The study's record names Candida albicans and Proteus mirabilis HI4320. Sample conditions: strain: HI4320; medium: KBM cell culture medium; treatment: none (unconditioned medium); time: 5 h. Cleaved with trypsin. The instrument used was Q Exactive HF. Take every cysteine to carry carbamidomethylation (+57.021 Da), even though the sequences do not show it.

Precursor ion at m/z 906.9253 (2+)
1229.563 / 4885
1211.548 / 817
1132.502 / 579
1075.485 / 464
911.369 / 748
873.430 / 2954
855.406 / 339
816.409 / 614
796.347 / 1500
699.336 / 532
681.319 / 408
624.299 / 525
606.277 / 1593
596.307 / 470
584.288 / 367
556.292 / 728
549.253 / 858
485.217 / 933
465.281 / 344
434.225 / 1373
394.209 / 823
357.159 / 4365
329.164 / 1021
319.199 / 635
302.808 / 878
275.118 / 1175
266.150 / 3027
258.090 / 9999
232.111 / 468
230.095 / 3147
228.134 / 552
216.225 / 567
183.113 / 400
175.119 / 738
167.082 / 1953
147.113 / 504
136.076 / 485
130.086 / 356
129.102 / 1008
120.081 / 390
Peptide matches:
* AGVPCVPGSDGPLGN(deam)DTAK	confident
Modifications: deamidation on N15; Formula: C75H121N21O29S; Calculated mass: 1811.8360 Da; Error: +0.0 ppm; Matched intensity: 44%; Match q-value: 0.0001; Protein: Biotin carboxylase (accC, B4EX26); Protein positions: 126-144; Order not shown by the fragments: A1-V3, P4-C5, S9-D10, P12-L13, T17-A18
Fragment ions:
1229.563 / 4885 <y(13)>
1211.548 / 817 <y(13)-18>
1132.502 / 579 <y(12)>
1075.485 / 464 <y(11)>
911.369 / 748 <unassigned>
873.430 / 2954 <y(9)>
855.406 / 339 <unassigned>
816.409 / 614 <y(8)>
796.347 / 1500 <unassigned>
699.336 / 532 <unassigned>
681.319 / 408 <unassigned>
624.299 / 525 <unassigned>
606.277 / 1593 <y(6)>
596.307 / 470 <unassigned>
584.288 / 367 <b(6)>
556.292 / 728 <a(6)>
549.253 / 858 <y(5)>
485.217 / 933 <b(5)>
465.281 / 344 <unassigned>
434.225 / 1373 <y(4)>
394.209 / 823 <unassigned>
357.159 / 4365 <internal-VPC>
329.164 / 1021 <unassigned>
319.199 / 635 <y(3)>
302.808 / 878 <unassigned>
275.118 / 1175 <unassigned>
266.150 / 3027 <unassigned>
258.090 / 9999 <unassigned>
232.111 / 468 <unassigned>
230.095 / 3147 <unassigned>
228.134 / 552 <b(3)>
216.225 / 567 <unassigned>
183.113 / 400 <unassigned>
175.119 / 738 <unassigned>
167.082 / 1953 <unassigned>
147.113 / 504 <y(1)>
136.076 / 485 <unassigned>
130.086 / 356 <y(1)-17>
129.102 / 1008 <y(1)-18>
120.081 / 390 <unassigned>